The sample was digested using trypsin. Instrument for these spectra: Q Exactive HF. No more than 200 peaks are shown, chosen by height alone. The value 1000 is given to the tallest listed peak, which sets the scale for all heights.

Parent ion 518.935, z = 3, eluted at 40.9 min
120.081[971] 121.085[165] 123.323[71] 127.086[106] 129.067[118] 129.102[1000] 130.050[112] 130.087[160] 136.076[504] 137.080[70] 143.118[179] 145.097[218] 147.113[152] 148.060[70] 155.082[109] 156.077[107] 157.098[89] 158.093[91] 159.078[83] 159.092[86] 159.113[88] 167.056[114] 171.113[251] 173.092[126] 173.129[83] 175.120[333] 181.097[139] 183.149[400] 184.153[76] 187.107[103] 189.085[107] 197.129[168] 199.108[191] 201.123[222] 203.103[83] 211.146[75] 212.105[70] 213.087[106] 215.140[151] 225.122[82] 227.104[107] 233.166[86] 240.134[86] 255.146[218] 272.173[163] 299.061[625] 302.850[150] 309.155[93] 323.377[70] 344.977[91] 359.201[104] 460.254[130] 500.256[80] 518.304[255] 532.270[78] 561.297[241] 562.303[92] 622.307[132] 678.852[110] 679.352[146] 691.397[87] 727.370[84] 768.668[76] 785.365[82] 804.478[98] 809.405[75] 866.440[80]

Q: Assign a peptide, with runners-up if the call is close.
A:
1. TPIYRDTFTTSPR (99%)

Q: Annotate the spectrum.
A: 120.081 = immonium F; 136.076 = immonium Y; 175.120 = y1+; 171.113 = a2+; 561.297 = y5+; 255.146 = y2-NH3+; 199.108 = b2+; 121.085 = immonium F 13C; 272.173 = y2+; 679.352 = y11++ 13C; 181.097 = b2-H2O+; 622.307 = y10++; 460.254 = y4+; 678.852 = y11++; 359.201 = y3+; 562.303 = y5+ 13C; 158.093 = y1-NH3+; 727.370 = y12++; 532.270 = y9-NH3++; 809.405 = y7+; 137.080 = immonium Y 13C